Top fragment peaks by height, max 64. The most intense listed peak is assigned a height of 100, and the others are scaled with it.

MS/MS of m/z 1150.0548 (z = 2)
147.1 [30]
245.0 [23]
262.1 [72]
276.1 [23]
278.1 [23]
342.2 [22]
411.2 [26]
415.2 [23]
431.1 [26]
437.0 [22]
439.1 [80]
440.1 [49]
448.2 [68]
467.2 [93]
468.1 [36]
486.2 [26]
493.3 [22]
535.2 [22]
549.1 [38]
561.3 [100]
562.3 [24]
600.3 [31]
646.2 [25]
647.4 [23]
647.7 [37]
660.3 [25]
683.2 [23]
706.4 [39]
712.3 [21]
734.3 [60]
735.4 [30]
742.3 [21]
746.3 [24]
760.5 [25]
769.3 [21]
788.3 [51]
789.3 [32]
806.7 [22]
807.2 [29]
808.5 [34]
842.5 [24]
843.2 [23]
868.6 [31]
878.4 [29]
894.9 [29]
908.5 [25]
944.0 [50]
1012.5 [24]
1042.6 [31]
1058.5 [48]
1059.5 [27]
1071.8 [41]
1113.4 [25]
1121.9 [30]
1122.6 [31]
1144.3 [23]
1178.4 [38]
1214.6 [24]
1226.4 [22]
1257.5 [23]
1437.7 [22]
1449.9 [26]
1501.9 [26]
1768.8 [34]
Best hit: ANSGHPGLPM[Oxidation]GAAPM[Oxidation]AFVLWDK, probability 99%
Calculated monoisotopic mass: 2298.0925 Da; Precursor error: +1.1 ppm; Precursor neutral mass: 2298.095 Da
Peak annotations: y1 = 147.1 | y2-17 or a3 = 245.0 | y2 = 262.1 | y3-17 = 431.1 | y3 = 448.2 | b5 = 467.2 | b5 13C = 468.1 | y4 = 561.3 | y4 13C = 562.3 | y5 = 660.3 | a8 = 706.4 | b8 = 734.3 | b8 13C = 735.4 | y16(2+) = 868.6 | y7 = 878.4 | y9 = 1122.6 | b14-17 = 1257.5

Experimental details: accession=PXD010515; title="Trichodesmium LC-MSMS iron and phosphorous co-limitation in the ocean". Sample: Trichodesmium erythraeum IMS101. Experimental condition: strain: IMS101. Proteolysis: trypsin. Spectra were acquired on Orbitrap Fusion. Fragments were measured at unit resolution, so match them within 0.5 m/z.